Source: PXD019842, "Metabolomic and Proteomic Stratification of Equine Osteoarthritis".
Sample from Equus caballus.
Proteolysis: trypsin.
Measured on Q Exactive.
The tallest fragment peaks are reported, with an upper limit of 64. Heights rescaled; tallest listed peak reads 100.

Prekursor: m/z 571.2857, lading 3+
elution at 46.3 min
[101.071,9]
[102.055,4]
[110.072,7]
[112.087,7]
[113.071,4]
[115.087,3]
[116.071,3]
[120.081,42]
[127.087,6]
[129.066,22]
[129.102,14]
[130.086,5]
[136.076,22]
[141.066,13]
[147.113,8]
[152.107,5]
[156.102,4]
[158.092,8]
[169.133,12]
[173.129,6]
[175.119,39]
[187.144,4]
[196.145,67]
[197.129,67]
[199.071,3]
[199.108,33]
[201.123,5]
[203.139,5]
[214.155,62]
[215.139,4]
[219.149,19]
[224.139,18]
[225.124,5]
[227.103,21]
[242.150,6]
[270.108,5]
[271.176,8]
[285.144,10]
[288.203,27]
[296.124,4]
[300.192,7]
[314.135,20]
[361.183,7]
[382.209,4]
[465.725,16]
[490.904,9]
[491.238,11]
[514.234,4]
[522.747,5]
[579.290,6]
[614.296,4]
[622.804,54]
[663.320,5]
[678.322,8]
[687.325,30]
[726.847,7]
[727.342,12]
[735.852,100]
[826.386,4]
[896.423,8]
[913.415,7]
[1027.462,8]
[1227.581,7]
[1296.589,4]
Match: QLPESLNSYYRGER
Estimated confidence: 99%
Modifications: none
Monoisotopic mass: 1710.8325 Da
Precursor error: +1.6 ppm
Bonds covered: 8 of 13
Source protein: Ceruloplasmin (CP, F6PQ46)
Location: 719-732
Protein's organism: Equus caballus
Neutral mass: 1710.835 Da
Order taken from the database: Q1-L2, S8-R11, G12-E13
Marked peaks: 101.071 (a1), 102.055 (immonium E), 112.087 (immonium R-NH3), 136.076 (immonium Y), 158.092 (y1-NH3), 173.129 (int. SL-CO), 175.119 (y1), 199.108 (int. PE-CO), 201.123 (int. SL), 214.155 (a2), 224.139 (b2-H2O), 225.124 (b2-NH3), 227.103 (int. PE), 242.150 (b2), 296.124 (int. PES-H2O), 314.135 (int. PES), 361.183 (y3), 465.725 (y7++), 490.904 (y12+++), 491.238 (y12+++ isotope), 514.234 (y8-NH3++), 522.747 (y8++), 579.290 (y9++), 614.296 (y10-NH3++), 622.804 (y10++), 663.320 (y5-NH3), 678.322 (y11-H2O++), 687.325 (y11++), 726.847 (y12-H2O++), 727.342 (y12-NH3++), 735.852 (y12++), 826.386 (y6-NH3), 913.415 (y7-NH3), 1027.462 (y8-NH3), 1227.581 (y10-NH3)